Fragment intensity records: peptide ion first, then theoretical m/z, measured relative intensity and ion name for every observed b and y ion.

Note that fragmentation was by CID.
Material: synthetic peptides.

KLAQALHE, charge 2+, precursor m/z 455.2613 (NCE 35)
148.0604(4) "y1"
221.1446(2) "b4^2"
235.1239(3) "y4^2"
242.1863(7) "b2"
285.1194(37) "y2"
299.1532(3) "y5^2"
313.2234(7) "b3"
381.7347(100) "b7^2"
391.2138(43) "y7^2"
398.2034(13) "y3"
441.2820(9) "b4"
469.2405(14) "y4"
512.3191(3) "b5"
597.2991(13) "y5"
625.4032(42) "b6"
668.3362(71) "y6"
762.4621(12) "b7"
781.4203(67) "y7"

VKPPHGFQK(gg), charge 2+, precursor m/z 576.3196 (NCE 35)
228.1707(17) "b2"
261.1557(5) "y1"
389.2143(2) "y2"
462.7379(37) "y7^2"
526.7855(12) "y8^2"
536.2827(2) "y3"
559.3351(6) "b5"
593.3042(3) "y4"
730.3631(4) "y5"
763.4250(2) "b7"
827.4158(2) "y6"
891.4835(5) "b8"
924.4686(100) "y7"

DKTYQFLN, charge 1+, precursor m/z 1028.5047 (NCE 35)
393.2133(3) "y3"
508.2402(3) "b4"
521.2719(4) "y4"
636.2988(10) "b5"
684.3351(5) "y5"
783.3672(25) "b6"
785.3828(7) "y6"
896.4512(100) "b7"
913.4778(17) "y7"

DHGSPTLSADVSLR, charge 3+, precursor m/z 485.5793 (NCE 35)
175.1190(3) "y1"
253.0931(2) "b2"
288.2030(12) "y2"
295.1689(1) "y5^2"
298.1272(1) "b6^2"
330.6874(8) "y6^2"
354.6692(13) "b7^2"
374.2034(25) "y7^2"
375.2350(47) "y3"
397.1466(3) "b4"
398.1852(38) "b8^2"
430.7455(10) "y8^2"
433.7038(43) "b9^2"
474.3035(28) "y4"
491.2173(8) "b10^2"
529.7957(1) "y10^2"
540.7515(61) "b11^2"
584.2675(24) "b12^2"
589.3304(100) "y5"
595.2471(11) "b6"
640.8095(3) "b13^2"
660.3675(24) "y6"
708.3311(22) "b7"
747.3995(20) "y7"
795.3632(6) "b8"
866.4003(1) "b9"
981.4272(6) "b10"

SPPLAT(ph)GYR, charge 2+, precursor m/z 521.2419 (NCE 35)
175.1190(3) "y1"
185.0921(19) "b2"
282.1448(5) "b3"
338.1823(2) "y2"
380.6731(19) "y6^2"
395.2289(24) "b4"
429.1995(79) "y7^2"
466.2660(10) "b5"
477.7259(61) "y8^2"
576.2178(6) "y4"
647.2800(11) "b6"
760.3389(15) "y6"
857.3917(100) "y7"
867.3648(3) "b8"

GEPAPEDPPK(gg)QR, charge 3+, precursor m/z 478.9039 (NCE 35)
187.0713(8) "b2"
355.1612(1) "b4"
370.2141(15) "y5^2"
540.7753(6) "y8^2"
576.2938(1) "y9^2"
624.8202(100) "y10^2"
696.2835(2) "b7"
739.4210(2) "y5"

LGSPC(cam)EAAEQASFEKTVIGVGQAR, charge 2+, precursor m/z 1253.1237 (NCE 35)
374.2146(2) "y3"
431.2361(19) "y4"
530.3045(8) "y5"
587.3260(58) "y6"
644.2708(4) "b6"
696.3857(2) "y13^2"
700.4100(48) "y7"
715.3079(5) "b7"
786.3451(9) "b8"
795.9335(3) "y15^2"
799.4785(36) "y8"
803.3643(2) "b15^2"
853.8881(2) "b16^2"
860.4548(7) "y16^2"
895.9734(3) "y17^2"
900.5261(59) "y9"
903.4224(4) "b17^2"
915.3876(11) "b9"
931.4919(15) "y18^2"
959.9644(2) "b18^2"
988.4751(2) "b19^2"
996.0132(8) "y19^2"
1028.6211(56) "y10"
1038.0093(9) "b20^2"
1043.4463(9) "b10"
1066.5200(3) "b21^2"
1076.0286(9) "y20^2"
1114.4834(16) "b11"
1124.5549(100) "y21^2"
1130.5493(6) "b22^2"
1157.6637(40) "y11"
1166.0679(6) "b23^2"
1168.0709(38) "y22^2"
1196.5817(27) "y23^2"
1201.5154(8) "b12"
1304.7321(26) "y12"
1348.5837(7) "b13"
1391.7642(62) "y13"
1462.8013(47) "y14"
1477.6263(12) "b14"
1590.8599(35) "y15"
1605.7213(8) "b15"
1706.7690(6) "b16"
1719.9025(27) "y16"
1790.9396(24) "y17"
1805.8374(14) "b17"
1861.9767(16) "y18"
1918.9215(24) "b18"
1975.9430(2) "b19"
1991.0193(2) "y19"

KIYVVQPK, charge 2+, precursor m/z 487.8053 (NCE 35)
242.1863(9) "b2"
244.1656(11) "y2"
372.2242(3) "y3"
405.2496(3) "b3"
423.7578(2) "y7^2"
471.2926(13) "y4"
504.3181(3) "b4"
570.3610(14) "y5"
603.3865(6) "b5"
731.4450(11) "b6"
733.4243(100) "y6"
828.4978(2) "b7"
846.5084(58) "y7"

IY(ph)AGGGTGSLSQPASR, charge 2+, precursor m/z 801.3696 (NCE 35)
262.1510(3) "y2"
333.1881(3) "y3"
357.1210(20) "b2"
428.1581(14) "b3"
430.2408(100) "y4"
485.1796(8) "b4"
530.7727(2) "y11^2"
542.2010(6) "b5"
558.2994(18) "y5"
559.2834(4) "y12^2"
587.7942(3) "y13^2"
599.2225(7) "b6"
623.3127(8) "y14^2"
645.3315(31) "y6"
700.2702(7) "b7"
744.8276(4) "y15^2"
757.2916(22) "b8"
758.4155(23) "y7"
844.3237(2) "b9"
845.4476(8) "y8"
902.4690(20) "y9"
957.4077(7) "b10"
1003.5167(10) "y10"
1044.4398(4) "b11"
1060.5382(8) "y11"
1117.5596(11) "y12"
1172.4983(41) "b12"
1174.5811(27) "y13"
1245.6182(41) "y14"
1269.5511(1) "b13"
1340.5883(5) "b14"
1427.6202(1) "b15"

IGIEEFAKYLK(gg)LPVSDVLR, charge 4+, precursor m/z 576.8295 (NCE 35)
171.1128(2) "b2"
175.1190(1) "y1"
284.1969(2) "b3"
288.2030(2) "y2"
295.1689(2) "y5^2"
387.2714(7) "y3"
393.2294(36) "y7^2"
413.2395(3) "b4"
449.7715(5) "y8^2"
469.5941(3) "b11^3"
472.9452(1) "y11^3"
502.2984(11) "y4"
507.2888(7) "b12^3"
515.6435(2) "y12^3"
526.2766(4) "b9^2"
539.3225(2) "y13^3"
539.6397(6) "b13^3"
542.2820(3) "b5"
570.8404(2) "y9^2"
582.8186(2) "b10^2"
588.3453(2) "y14^3"
589.3304(50) "y5"
601.6732(1) "b15^3"
627.3824(3) "y10^2"
631.3595(3) "y15^3"
640.0155(2) "b16^3"
673.0383(1) "b17^3"
674.3737(18) "y16^3"
688.3988(7) "y6"
689.3505(9) "b6"
703.8876(16) "b11^2"
708.9141(6) "y11^2"
710.7330(2) "b18^3"
712.0684(48) "y17^3"
731.0756(100) "y18^3"
760.3876(17) "b7"
772.9616(3) "y12^2"
785.4516(66) "y7"
808.4802(2) "y13^2"
808.9560(2) "b13^2"
858.4902(3) "b14^2"
882.0143(2) "y14^2"
888.4825(2) "b8"
898.5356(6) "y8"
946.5356(4) "y15^2"
1011.0569(2) "y16^2"
1051.5459(13) "b9"
1164.6299(4) "b10"
1406.7678(2) "b11"

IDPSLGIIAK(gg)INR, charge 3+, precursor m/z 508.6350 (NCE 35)
201.6266(3) "y3^2"
229.1183(10) "b2"
402.2459(1) "y3"
414.7561(1) "y6^2"
471.2982(2) "y7^2"
499.8089(3) "y8^2"
648.3933(100) "y11^2"
696.3926(1) "b7"
705.9068(3) "y12^2"